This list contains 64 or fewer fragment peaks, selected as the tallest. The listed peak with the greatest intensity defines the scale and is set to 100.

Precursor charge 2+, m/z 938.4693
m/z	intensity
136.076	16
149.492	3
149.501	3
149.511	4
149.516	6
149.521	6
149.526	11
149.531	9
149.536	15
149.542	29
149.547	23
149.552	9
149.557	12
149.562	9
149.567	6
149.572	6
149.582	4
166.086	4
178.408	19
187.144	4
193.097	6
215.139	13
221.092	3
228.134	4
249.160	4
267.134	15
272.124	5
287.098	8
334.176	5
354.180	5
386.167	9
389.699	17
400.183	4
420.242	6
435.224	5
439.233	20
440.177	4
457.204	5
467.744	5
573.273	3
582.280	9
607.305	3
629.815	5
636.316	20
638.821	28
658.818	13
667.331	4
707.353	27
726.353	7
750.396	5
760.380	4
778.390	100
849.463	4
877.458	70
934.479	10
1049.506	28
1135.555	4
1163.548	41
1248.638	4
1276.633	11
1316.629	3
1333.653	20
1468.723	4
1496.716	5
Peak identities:
  166.09 y1 +F
  267.13 y2 +T
  420.24 b1 +[+304.2071]-D
  636.32 b3 +TD
  707.35 b4 +A
  778.39 b5 +A
  877.46 b6 +V
  934.48 b7 +G
  1049.51 b8 +D
  1163.55 b9 +N
  1276.63 b10 +I
  1333.65 b11 +G
  1496.72 b12 +Y
  760.38 b5-H2O
  1316.63 b11-NH3
  750.40 a5
  849.46 a6
  1135.56 a9
  1248.64 a10
  1468.72 a12
  187.14 internal IT-CO
  193.10 internal GY-CO
  215.14 internal IT
  221.09 internal GY
  228.13 internal NI
  272.12 internal VGD
  287.10 internal GDN
  334.18 internal IGY
  386.17 internal VGDN
  400.18 internal GDNI
  435.22 internal GYIT
  136.08 imm. Y
First choice: [+304.2071]-DTDAAVGDNIGYITF
Estimated confidence: very high
Theoretical neutral mass: 1874.9223 Da
Mass error: +1.0 ppm
Intensity explained: 60%
Bonds covered: 13 of 14
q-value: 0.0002
Protein match: Actin-related protein 2/3 complex subunit 2 (ARPC2, O15144)
Protein positions: 211-225
Taxon: Homo sapiens
Precursor neutral mass: 1874.924 Da

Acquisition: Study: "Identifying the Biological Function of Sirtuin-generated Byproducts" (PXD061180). Organism of origin: Homo sapiens. HCT116 NP-40 lysates treated 30 min with 1 mM metabolite or water, heated 48-58 °C, soluble fraction pooled, SP3 trypsin/LysC digestion, TMTpro labelling, basic RP fractionation (12 fractions), nanoLC-MS/MS on Orbitrap Fusion Lumos, HCD MS2. Conditions of this sample: strain: HCT116; material: cell lysate; extract: soluble fraction after 48-58 °C heat gradient; multiplexed treatments: water control, O-acetyl-ADP-ribose, ADP-ribose, nicotinamide, NAD, AMP (1 mM each). Proteolysis: trypsin. Precursors were fragmented using HCD; instrument: Orbitrap Fusion Lumos.